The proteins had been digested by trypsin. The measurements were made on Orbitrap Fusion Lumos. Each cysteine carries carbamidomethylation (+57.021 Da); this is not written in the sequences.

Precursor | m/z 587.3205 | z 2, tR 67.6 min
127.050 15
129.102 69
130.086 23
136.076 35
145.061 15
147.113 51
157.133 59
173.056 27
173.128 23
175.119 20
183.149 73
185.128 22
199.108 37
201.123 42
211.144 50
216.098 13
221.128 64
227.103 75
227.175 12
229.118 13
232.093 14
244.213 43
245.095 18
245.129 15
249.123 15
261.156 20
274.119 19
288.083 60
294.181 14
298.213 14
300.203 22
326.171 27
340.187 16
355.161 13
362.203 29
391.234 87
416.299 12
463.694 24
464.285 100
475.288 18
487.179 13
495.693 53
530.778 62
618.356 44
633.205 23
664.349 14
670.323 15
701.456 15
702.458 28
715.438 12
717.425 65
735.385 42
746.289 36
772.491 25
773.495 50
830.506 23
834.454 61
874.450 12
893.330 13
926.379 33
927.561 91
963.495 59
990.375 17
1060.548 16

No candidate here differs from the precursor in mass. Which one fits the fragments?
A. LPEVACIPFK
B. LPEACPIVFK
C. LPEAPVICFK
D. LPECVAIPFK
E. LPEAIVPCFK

Option A: LPEVACIPFK.

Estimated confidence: 0.99
Ions assigned:
y3 391.234
a2 183.149
y1-H2O 129.102
y9²⁺ 530.778
y7 834.454
y8 963.495
y1 147.113
b2 211.144
y6 735.385
internal PEV 326.171
y1-NH3 130.086
y9 1060.548
b3 340.187
b6 670.323
y2 294.181
y5 664.349
Probable second peptide in the scan: GDDIAILLTNK, charge 2, m/z 586.83; its peaks: b2 173.056, y2 261.156, b3 288.083, y3 362.203, y4 475.288, y6 701.456, y7 772.491